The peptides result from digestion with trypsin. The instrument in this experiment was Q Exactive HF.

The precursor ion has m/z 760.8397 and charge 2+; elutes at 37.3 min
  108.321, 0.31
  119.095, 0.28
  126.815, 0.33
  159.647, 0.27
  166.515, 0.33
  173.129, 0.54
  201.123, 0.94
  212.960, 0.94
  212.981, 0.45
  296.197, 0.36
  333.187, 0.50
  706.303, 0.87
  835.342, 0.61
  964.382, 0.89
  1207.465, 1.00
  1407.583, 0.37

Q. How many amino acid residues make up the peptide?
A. It contains 13 residues.

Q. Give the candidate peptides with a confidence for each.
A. LSLDQEEEEDASR (confidence 99%)

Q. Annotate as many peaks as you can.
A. y3 at 333.187 | y6 at 706.303 | y7 at 835.342 | y8 at 964.382 | y10 at 1207.465 | y12 at 1407.583 | b2 at 201.123 | b3-18 at 296.197 | a2 at 173.129